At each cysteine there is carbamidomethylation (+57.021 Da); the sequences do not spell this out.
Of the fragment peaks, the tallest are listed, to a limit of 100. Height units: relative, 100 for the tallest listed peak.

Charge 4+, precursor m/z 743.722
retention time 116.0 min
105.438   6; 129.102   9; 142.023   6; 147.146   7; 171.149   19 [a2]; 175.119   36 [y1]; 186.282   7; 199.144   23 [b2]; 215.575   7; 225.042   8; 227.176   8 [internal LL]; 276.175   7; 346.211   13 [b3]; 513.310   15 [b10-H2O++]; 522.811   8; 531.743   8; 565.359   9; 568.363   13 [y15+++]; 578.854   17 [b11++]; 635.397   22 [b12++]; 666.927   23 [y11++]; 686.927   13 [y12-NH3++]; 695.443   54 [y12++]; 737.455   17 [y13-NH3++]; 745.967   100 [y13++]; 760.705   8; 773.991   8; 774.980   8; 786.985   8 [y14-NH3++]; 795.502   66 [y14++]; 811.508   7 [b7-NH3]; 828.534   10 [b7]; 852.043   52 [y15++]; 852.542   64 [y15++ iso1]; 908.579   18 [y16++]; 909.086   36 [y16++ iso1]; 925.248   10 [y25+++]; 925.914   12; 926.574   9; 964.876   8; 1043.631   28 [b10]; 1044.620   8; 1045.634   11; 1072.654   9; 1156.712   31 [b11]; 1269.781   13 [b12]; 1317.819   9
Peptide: VVFLKQLASGLLLVTGPLVLNRVPLRR
P(correct): 90%
Mods: none | Calculated monoisotopic mass: 2970.8586 Da

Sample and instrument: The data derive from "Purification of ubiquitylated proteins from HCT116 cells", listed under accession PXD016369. The sample comes from Homo sapiens. Conditions of this sample: strain: HCT116; material: cells; health: colon carcinoma; treatment: untreated; dose: 0 M; time: 0 min; extract: di-Gly peptide enrichment of TUBE-captured ubiquitylated proteins. Proteins were digested with trypsin. Spectra from Q Exactive.